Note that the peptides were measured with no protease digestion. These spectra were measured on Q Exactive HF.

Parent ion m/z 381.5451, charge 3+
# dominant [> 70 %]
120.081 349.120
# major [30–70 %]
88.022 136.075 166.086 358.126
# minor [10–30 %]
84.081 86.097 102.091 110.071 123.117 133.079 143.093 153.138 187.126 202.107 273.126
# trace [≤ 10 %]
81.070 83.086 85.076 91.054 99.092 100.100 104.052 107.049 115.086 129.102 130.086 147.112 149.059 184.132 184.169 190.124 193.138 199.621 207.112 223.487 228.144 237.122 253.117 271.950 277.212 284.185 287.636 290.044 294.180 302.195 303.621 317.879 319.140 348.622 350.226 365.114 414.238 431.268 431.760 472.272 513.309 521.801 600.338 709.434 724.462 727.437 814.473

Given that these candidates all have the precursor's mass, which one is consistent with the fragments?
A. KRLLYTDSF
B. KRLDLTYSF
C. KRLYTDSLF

Candidate B. Tally of matched b and y ions: 2 for A, 4 for B and 1 for C.

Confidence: 95%
Annotated peaks: K-NH3 immonium 84.081 | L/I immonium 86.097 | F immonium 120.081 | Y immonium 136.075 | y1 166.086 | y2 253.117 | b4 513.309 | b6-H2O 709.434 | b6 727.437